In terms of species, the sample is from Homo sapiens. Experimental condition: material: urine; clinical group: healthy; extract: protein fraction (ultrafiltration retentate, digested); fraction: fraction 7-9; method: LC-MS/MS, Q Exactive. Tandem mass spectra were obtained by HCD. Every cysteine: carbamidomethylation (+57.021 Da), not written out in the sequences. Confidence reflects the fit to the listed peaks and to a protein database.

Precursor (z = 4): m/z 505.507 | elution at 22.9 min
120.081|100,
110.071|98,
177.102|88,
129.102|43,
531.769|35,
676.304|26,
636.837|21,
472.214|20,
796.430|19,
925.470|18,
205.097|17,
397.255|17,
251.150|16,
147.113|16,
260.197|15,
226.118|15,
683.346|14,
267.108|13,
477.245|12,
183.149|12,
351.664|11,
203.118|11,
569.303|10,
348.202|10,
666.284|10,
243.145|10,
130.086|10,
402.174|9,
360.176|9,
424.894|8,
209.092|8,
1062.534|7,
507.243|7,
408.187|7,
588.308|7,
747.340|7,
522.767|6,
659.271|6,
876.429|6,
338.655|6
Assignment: GFNKNDAPLHEINGDHLK
Reliability: 0.99
Modified residues: none; Theoretical neutral mass: 2017.9970 Da; Matched intensity: 87%; Species: Homo sapiens; Order not fixed by the main ion series: G1-F2, N3-D6, G14-D15
Assignments:
120.081|100 immonium F,
110.071|98 immonium H,
177.102|88 a2,
129.102|43 y1-H2O,
531.769|35 y9++,
676.304|26 b6,
636.837|21 y11++,
472.214|20 internal NKND,
796.430|19 y7,
925.470|18 y8,
205.097|17 b2,
397.255|17 y3,
251.150|16 internal LH,
147.113|16 y1,
260.197|15 y2,
226.118|15 n/a,
683.346|14 y6,
267.108|13 internal HE,
477.245|12 internal PLHE,
183.149|12 n/a,
351.664|11 n/a,
203.118|11 n/a,
569.303|10 y5,
348.202|10 internal PLH,
666.284|10 n/a,
243.145|10 internal NK,
130.086|10 y1-NH3,
402.174|9 n/a,
360.176|9 n/a,
424.894|8 y11+++,
209.092|8 n/a,
1062.534|7 y9,
507.243|7 n/a,
408.187|7 n/a,
588.308|7 y10++,
747.340|7 b7,
522.767|6 y9-H2O++,
659.271|6 b6-NH3,
876.429|6 n/a,
338.655|6 b6++